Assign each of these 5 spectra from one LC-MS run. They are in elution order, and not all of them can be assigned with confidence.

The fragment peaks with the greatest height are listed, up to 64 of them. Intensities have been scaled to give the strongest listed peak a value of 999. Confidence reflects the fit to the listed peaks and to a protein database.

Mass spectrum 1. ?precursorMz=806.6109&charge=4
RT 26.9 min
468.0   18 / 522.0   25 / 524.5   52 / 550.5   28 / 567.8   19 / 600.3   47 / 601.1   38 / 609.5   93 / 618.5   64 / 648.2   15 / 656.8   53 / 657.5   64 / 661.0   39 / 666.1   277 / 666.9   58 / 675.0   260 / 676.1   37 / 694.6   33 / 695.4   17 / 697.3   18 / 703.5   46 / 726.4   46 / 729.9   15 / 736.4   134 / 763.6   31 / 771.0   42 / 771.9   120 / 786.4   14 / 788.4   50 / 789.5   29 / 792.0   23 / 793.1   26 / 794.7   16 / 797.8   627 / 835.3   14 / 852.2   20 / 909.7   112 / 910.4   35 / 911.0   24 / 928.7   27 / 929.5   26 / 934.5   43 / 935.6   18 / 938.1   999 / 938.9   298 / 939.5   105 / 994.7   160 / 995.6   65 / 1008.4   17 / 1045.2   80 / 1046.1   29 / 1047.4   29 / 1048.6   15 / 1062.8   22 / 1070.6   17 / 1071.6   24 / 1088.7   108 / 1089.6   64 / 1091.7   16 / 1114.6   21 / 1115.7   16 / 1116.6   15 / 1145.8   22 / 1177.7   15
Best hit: GATHPANGEVISTLGDDEMEVGMGQHGEGGGGR at M+1 (90%)
Bonds covered: 7 of 32
Neutral mass: 3222.414 Da (M+1 peak)
Order not fixed by the main ion series: G1-V10, D16-Q25, H26-R33
Marked peaks:
468.0   18 "unassigned" / 522.0   25 "unassigned" / 524.5   52 "unassigned" / 550.5   28 "unassigned" / 567.8   19 "unassigned" / 600.3   47 "unassigned" / 601.1   38 "unassigned" / 609.5   93 "b13-H2O++" / 618.5   64 "unassigned" / 648.2   15 "unassigned" / 656.8   53 "unassigned" / 657.5   64 "unassigned" / 661.0   39 "unassigned" / 666.1   277 "b14-H2O++" / 666.9   58 "unassigned" / 675.0   260 "b14++" / 676.1   37 "unassigned" / 694.6   33 "unassigned" / 695.4   17 "unassigned" / 697.3   18 "unassigned" / 703.5   46 "unassigned" / 726.4   46 "y8" / 729.9   15 "unassigned" / 736.4   134 "unassigned" / 763.6   31 "unassigned" / 771.0   42 "unassigned" / 771.9   120 "unassigned" / 786.4   14 "unassigned" / 788.4   50 "unassigned" / 789.5   29 "unassigned" / 792.0   23 "unassigned" / 793.1   26 "unassigned" / 794.7   16 "unassigned" / 797.8   627 "unassigned" / 835.3   14 "unassigned" / 852.2   20 "unassigned" / 909.7   112 "y18++" / 910.4   35 "unassigned" / 911.0   24 "unassigned" / 928.7   27 "unassigned" / 929.5   26 "unassigned" / 934.5   43 "b10" / 935.6   18 "b10 13C" / 938.1   999 "y19++" / 938.9   298 "unassigned" / 939.5   105 "b19-H2O++" / 994.7   160 "y20++" / 995.6   65 "unassigned" / 1008.4   17 "unassigned" / 1045.2   80 "y21++" / 1046.1   29 "unassigned" / 1047.4   29 "b11" / 1048.6   15 "b11 13C" / 1062.8   22 "unassigned" / 1070.6   17 "unassigned" / 1071.6   24 "unassigned" / 1088.7   108 "y22++" / 1089.6   64 "unassigned" / 1091.7   16 "unassigned" / 1114.6   21 "unassigned" / 1115.7   16 "unassigned" / 1116.6   15 "unassigned" / 1145.8   22 "unassigned" / 1177.7   15 "unassigned"

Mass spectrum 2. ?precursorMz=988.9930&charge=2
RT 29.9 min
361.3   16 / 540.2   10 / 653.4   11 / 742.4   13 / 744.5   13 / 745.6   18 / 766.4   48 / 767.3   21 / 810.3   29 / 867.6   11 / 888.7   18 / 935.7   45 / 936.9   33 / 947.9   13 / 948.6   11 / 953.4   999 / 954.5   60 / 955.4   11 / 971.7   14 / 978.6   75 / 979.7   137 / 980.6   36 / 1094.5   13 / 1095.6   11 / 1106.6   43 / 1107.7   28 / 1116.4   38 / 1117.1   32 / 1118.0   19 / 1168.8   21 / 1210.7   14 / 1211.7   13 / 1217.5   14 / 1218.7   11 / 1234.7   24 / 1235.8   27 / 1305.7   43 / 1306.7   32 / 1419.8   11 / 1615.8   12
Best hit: EIDEALAQKPDYLEWR at M+1 (99%)
Bonds covered: 7 of 15
Neutral mass: 1975.971 Da (M+1 peak)
Order not fixed by the main ion series: E1-D3, E4-L6, P10-D11, Y12-E14, W15-R16
Marked peaks:
361.3   16 "y2" / 540.2   10 "b5-H2O" / 653.4   11 "unassigned" / 742.4   13 "b7" / 744.5   13 "unassigned" / 745.6   18 "unassigned" / 766.4   48 "y5" / 767.3   21 "y5 13C" / 810.3   29 "y13++" / 867.6   11 "unassigned" / 888.7   18 "unassigned" / 935.7   45 "unassigned" / 936.9   33 "unassigned" / 947.9   13 "unassigned" / 948.6   11 "unassigned" / 953.4   999 "unassigned" / 954.5   60 "unassigned" / 955.4   11 "unassigned" / 971.7   14 "unassigned" / 978.6   75 "y7" / 979.7   137 "p-H2O++" / 980.6   36 "unassigned" / 1094.5   13 "unassigned" / 1095.6   11 "unassigned" / 1106.6   43 "y8" / 1107.7   28 "y8 13C" / 1116.4   38 "unassigned" / 1117.1   32 "unassigned" / 1118.0   19 "unassigned" / 1168.8   21 "unassigned" / 1210.7   14 "b11" / 1211.7   13 "b11 13C" / 1217.5   14 "unassigned" / 1218.7   11 "unassigned" / 1234.7   24 "y9" / 1235.8   27 "unassigned" / 1305.7   43 "y10" / 1306.7   32 "y10 13C" / 1419.8   11 "unassigned" / 1615.8   12 "b14"

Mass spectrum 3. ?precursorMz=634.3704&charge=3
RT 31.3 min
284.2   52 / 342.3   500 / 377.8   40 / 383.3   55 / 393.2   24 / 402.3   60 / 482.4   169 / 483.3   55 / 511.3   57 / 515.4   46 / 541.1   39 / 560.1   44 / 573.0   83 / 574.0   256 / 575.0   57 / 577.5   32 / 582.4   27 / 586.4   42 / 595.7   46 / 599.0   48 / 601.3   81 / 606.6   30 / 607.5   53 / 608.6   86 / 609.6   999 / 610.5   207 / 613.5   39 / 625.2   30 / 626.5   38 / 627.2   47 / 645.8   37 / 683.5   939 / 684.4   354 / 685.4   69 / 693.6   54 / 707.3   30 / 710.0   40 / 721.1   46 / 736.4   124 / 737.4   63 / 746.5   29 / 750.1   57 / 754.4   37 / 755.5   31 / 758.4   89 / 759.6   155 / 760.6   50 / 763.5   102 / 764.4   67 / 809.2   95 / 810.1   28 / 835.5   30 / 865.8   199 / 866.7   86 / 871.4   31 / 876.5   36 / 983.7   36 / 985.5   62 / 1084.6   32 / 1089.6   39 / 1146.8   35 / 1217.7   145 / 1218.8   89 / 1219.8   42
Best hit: VALVVKPFEYAPALPSAK at M+1 (99%)
Bonds covered: 12 of 17
Neutral mass: 1900.089 Da (M+1 peak)
Order not fixed by the main ion series: P7-E9, P15-K18
Marked peaks:
284.2   52 "b3" / 342.3   500 "y7++" / 377.8   40 "y8++" / 383.3   55 "b4" / 393.2   24 "unassigned" / 402.3   60 "y4" / 482.4   169 "b5" / 483.3   55 "unassigned" / 511.3   57 "unassigned" / 515.4   46 "y5" / 541.1   39 "unassigned" / 560.1   44 "unassigned" / 573.0   83 "unassigned" / 574.0   256 "b10++" / 575.0   57 "unassigned" / 577.5   32 "unassigned" / 582.4   27 "unassigned" / 586.4   42 "y6" / 595.7   46 "unassigned" / 599.0   48 "unassigned" / 601.3   81 "y17+++" / 606.6   30 "unassigned" / 607.5   53 "unassigned" / 608.6   86 "unassigned" / 609.6   999 "b11++" / 610.5   207 "unassigned" / 613.5   39 "unassigned" / 625.2   30 "unassigned" / 626.5   38 "unassigned" / 627.2   47 "unassigned" / 645.8   37 "y12++" / 683.5   939 "y7" / 684.4   354 "y7 13C" / 685.4   69 "unassigned" / 693.6   54 "b13++" / 707.3   30 "unassigned" / 710.0   40 "y13++" / 721.1   46 "unassigned" / 736.4   124 "y8-H2O" / 737.4   63 "y8-H2O 13C" / 746.5   29 "unassigned" / 750.1   57 "b14++" / 754.4   37 "y8" / 755.5   31 "unassigned" / 758.4   89 "unassigned" / 759.6   155 "y14++" / 760.6   50 "unassigned" / 763.5   102 "unassigned" / 764.4   67 "unassigned" / 809.2   95 "y15++" / 810.1   28 "unassigned" / 835.5   30 "unassigned" / 865.8   199 "y16++" / 866.7   86 "unassigned" / 871.4   31 "unassigned" / 876.5   36 "unassigned" / 983.7   36 "b9" / 985.5   62 "unassigned" / 1084.6   32 "unassigned" / 1089.6   39 "unassigned" / 1146.8   35 "b10" / 1217.7   145 "b11" / 1218.8   89 "b11 13C" / 1219.8   42 "unassigned"

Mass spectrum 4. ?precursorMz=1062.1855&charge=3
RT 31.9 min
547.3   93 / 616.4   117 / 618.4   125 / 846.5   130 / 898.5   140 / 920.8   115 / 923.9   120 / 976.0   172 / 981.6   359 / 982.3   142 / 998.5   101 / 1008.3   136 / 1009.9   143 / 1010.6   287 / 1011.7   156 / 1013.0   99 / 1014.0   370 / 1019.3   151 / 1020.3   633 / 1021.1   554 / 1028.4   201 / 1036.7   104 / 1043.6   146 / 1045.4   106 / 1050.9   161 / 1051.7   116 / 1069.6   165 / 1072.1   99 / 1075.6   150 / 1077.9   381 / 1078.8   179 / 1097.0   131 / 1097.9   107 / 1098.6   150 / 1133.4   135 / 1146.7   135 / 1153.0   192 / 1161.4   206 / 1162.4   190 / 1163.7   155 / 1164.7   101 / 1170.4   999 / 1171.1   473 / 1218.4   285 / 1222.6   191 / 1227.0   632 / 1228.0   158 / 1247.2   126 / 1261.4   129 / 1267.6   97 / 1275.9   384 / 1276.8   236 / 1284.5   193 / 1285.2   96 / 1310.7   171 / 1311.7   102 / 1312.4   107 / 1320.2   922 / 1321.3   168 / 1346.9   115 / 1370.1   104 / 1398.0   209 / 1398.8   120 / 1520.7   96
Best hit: SGVFGVSVLGQN[Deamidated]NHDLVTHFGFQSGHTVDK (65%); SGVFGVSVLGQNN[Deamidated]HDLVTHFGFQSGHTVDK (20%)
Neutral mass: 3183.535 Da
Marked peaks (top candidate):
547.3   93 "b6" / 616.4   117 "b7-H2O" / 618.4   125 "unassigned" / 846.5   130 "b9" / 898.5   140 "unassigned" / 920.8   115 "unassigned" / 923.9   120 "unassigned" / 976.0   172 "unassigned" / 981.6   359 "unassigned" / 982.3   142 "b19++" / 998.5   101 "unassigned" / 1008.3   136 "unassigned" / 1009.9   143 "unassigned" / 1010.6   287 "unassigned" / 1011.7   156 "unassigned" / 1013.0   99 "unassigned" / 1014.0   370 "unassigned" / 1019.3   151 "unassigned" / 1020.3   633 "y18++" / 1021.1   554 "unassigned" / 1028.4   201 "unassigned" / 1036.7   104 "unassigned" / 1043.6   146 "unassigned" / 1045.4   106 "unassigned" / 1050.9   161 "unassigned" / 1051.7   116 "unassigned" / 1069.6   165 "unassigned" / 1072.1   99 "unassigned" / 1075.6   150 "y10" / 1077.9   381 "y19++" / 1078.8   179 "unassigned" / 1097.0   131 "unassigned" / 1097.9   107 "unassigned" / 1098.6   150 "unassigned" / 1133.4   135 "unassigned" / 1146.7   135 "b12" / 1153.0   192 "unassigned" / 1161.4   206 "unassigned" / 1162.4   190 "unassigned" / 1163.7   155 "unassigned" / 1164.7   101 "unassigned" / 1170.4   999 "y21++" / 1171.1   473 "unassigned" / 1218.4   285 "unassigned" / 1222.6   191 "y11" / 1227.0   632 "y22++" / 1228.0   158 "unassigned" / 1247.2   126 "unassigned" / 1261.4   129 "unassigned" / 1267.6   97 "unassigned" / 1275.9   384 "y23++" / 1276.8   236 "unassigned" / 1284.5   193 "unassigned" / 1285.2   96 "unassigned" / 1310.7   171 "unassigned" / 1311.7   102 "unassigned" / 1312.4   107 "unassigned" / 1320.2   922 "unassigned" / 1321.3   168 "unassigned" / 1346.9   115 "unassigned" / 1370.1   104 "unassigned" / 1398.0   209 "y26++" / 1398.8   120 "unassigned" / 1520.7   96 "y28++"

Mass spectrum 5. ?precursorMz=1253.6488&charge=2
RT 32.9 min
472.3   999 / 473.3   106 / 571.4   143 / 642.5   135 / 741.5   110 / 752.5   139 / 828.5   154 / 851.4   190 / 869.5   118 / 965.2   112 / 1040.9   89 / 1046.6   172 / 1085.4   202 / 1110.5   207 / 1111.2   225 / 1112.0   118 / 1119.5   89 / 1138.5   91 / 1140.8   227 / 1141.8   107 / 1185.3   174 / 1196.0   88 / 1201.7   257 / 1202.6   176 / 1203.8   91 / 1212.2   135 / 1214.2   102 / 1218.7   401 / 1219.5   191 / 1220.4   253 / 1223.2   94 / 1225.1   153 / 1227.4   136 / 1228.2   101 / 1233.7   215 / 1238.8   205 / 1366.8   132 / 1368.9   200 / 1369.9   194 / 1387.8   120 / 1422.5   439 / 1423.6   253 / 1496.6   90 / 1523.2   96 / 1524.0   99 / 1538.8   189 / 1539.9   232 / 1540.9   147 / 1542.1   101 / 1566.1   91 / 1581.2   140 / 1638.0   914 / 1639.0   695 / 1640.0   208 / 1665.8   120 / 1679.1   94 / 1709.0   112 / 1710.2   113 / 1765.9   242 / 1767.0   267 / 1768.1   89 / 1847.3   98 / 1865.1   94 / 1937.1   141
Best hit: VTVDYYGAPTAIN[Deamidated]QLASVAVPEAR (90%); VTVDYYGAPTAINQ[Deamidated]LASVAVPEAR (5%)
Error: +3.2 ppm
Bonds covered: 10 of 23
Neutral mass: 2505.283 Da
Order not fixed by the main ion series: V1-D4, Y6-G7, P9-A11, I12-N13, Q14-A16, S17-V18, P21-R24
Marked peaks (top candidate):
472.3   999 "y4" / 473.3   106 "y4 13C" / 571.4   143 "y5" / 642.5   135 "y6" / 741.5   110 "y7 or b6" / 752.5   139 "unassigned" / 828.5   154 "y8" / 851.4   190 "b8-H2O" / 869.5   118 "b8" / 965.2   112 "y19++" / 1040.9   89 "unassigned" / 1046.6   172 "y20++" / 1085.4   202 "unassigned" / 1110.5   207 "unassigned" / 1111.2   225 "unassigned" / 1112.0   118 "unassigned" / 1119.5   89 "unassigned" / 1138.5   91 "b11" / 1140.8   227 "y11" / 1141.8   107 "y11 13C" / 1185.3   174 "unassigned" / 1196.0   88 "unassigned" / 1201.7   257 "unassigned" / 1202.6   176 "unassigned" / 1203.8   91 "unassigned" / 1212.2   135 "unassigned" / 1214.2   102 "unassigned" / 1218.7   401 "unassigned" / 1219.5   191 "unassigned" / 1220.4   253 "unassigned" / 1223.2   94 "unassigned" / 1225.1   153 "unassigned" / 1227.4   136 "unassigned" / 1228.2   101 "unassigned" / 1233.7   215 "b12-H2O" / 1238.8   205 "y12-NH3" / 1366.8   132 "b13" / 1368.9   200 "y13" / 1369.9   194 "y13 13C" / 1387.8   120 "unassigned" / 1422.5   439 "unassigned" / 1423.6   253 "unassigned" / 1496.6   90 "unassigned" / 1523.2   96 "unassigned" / 1524.0   99 "y15-NH3" / 1538.8   189 "unassigned" / 1539.9   232 "unassigned" / 1540.9   147 "unassigned" / 1542.1   101 "unassigned" / 1566.1   91 "unassigned" / 1581.2   140 "unassigned" / 1638.0   914 "y16" / 1639.0   695 "y16 13C" / 1640.0   208 "unassigned" / 1665.8   120 "unassigned" / 1679.1   94 "unassigned" / 1709.0   112 "y17" / 1710.2   113 "y17 13C" / 1765.9   242 "b17 or y18" / 1767.0   267 "unassigned" / 1768.1   89 "unassigned" / 1847.3   98 "unassigned" / 1865.1   94 "b18" / 1937.1   141 "unassigned"

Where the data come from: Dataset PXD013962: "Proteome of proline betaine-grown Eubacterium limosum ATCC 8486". The origin of the sample is Eubacterium limosum. Experimental condition: strain: ATCC 8486; material: cells; medium: defined medium with 50 mM proline betaine; treatment: growth substrate proline betaine. The digestion used trypsin. Source instrument: Orbitrap Fusion. Fragments were measured at unit resolution, so match them within 0.5 m/z.